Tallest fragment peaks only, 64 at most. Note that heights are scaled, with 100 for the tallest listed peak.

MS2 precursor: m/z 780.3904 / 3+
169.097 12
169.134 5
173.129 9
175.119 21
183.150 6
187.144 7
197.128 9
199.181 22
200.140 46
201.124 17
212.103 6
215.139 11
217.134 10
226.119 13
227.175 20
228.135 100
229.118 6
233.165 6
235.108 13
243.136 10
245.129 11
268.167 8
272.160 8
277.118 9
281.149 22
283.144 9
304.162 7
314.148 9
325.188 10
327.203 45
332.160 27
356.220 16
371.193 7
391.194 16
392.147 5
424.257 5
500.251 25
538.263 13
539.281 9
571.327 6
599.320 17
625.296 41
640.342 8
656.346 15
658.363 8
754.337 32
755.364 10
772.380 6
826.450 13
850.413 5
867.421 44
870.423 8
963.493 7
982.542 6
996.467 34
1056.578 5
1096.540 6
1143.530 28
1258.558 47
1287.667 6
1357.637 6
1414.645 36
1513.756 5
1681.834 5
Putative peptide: [Carbamidomethyl]-VAVPFSPAVGVDFELESFSER
Reliability: 70%
Observed mass: 2338.149 Da
Explained peaks: 175.119 (y1); 304.162 (y2); 391.194 (y3); 538.263 (y4); 625.296 (y5); 754.337 (y6); 867.421 (y7); 996.467 (y8); 1143.530 (y9); 1258.558 (y10); 1357.637 (y11); 1414.645 (y12); 1681.834 (y15); 228.135 (b2); 327.203 (b3); 424.257 (b4); 571.327 (b5); 658.363 (b6); 826.450 (b8); 982.542 (b10); 640.342 (b6-H2O); 200.140 (a2); 169.097 (internal PA); 169.134 (internal VP-CO); 197.128 (internal VP); 215.139 (internal EL-CO); 217.134 (internal PF-CO); 235.108 (internal FS); 243.136 (internal EL); 245.129 (internal PF); 268.167 (internal AVP); 277.118 (internal FE); 314.148 (internal PFS-H2O); 325.188 (internal PAVG); 332.160 (internal PFS); 371.193 (internal VGVD); 392.147 (internal DFE); 500.251 (internal PFSPA); 539.281 (internal PAVGVD); 599.320 (internal PFSPAV)

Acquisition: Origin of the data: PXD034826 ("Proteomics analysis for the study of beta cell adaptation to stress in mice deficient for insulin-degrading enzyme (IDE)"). organism=Mus musculus. Sample details: strain: NOD; material: pancreatic islets. Proteins were subjected to digestion with trypsin. Spectrometer: timsTOF. Peaks come from MaxQuant's processed lists, in which most multiply charged fragments are given as 1+.